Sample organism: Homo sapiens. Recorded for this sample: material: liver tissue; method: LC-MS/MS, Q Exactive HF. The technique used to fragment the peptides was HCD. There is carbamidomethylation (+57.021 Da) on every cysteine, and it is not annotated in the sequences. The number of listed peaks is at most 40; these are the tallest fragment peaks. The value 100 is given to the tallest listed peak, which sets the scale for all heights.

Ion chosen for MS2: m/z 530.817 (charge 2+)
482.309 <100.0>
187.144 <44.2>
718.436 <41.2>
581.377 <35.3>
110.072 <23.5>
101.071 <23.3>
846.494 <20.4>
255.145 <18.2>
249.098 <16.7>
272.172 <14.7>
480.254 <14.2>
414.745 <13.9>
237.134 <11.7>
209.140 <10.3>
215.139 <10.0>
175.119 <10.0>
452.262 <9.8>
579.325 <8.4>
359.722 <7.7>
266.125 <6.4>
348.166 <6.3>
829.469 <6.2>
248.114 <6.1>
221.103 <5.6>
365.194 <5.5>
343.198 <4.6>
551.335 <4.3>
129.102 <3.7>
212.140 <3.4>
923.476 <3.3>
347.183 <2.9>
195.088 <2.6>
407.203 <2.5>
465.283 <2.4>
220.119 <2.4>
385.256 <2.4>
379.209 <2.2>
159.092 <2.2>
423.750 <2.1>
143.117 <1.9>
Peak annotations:
Imm-Q 101.071
Imm-H 110.072
y1 175.119
a2 187.144
int(HV-CO) 209.140
b2 215.139
int(HV) 237.134
y2-NH3 255.145
int(QH) 266.125
y2 272.172
b3 343.198
y6++ 359.722
int(QHV) 365.194
int(LQH) 379.209
y3 385.256
y7++ 423.750
a4 452.262
y4-NH3 465.283
b4 480.254
y4 482.309
b5 579.325
y5 581.377
y6 718.436
y7-NH3 829.469
y7 846.494
Possible identities:
  TLQHVPIPR (high)
Mods: none
Formula: C48H81N15O12
Calculated monoisotopic mass: 1059.6189 Da
Cleavages seen: 7 of 8
Protein match: Glycine N-acyltransferase (GLYAT, Q6IB77)
Position in protein: 278-286
Organism: Homo sapiens
Neutral mass: 1059.619 Da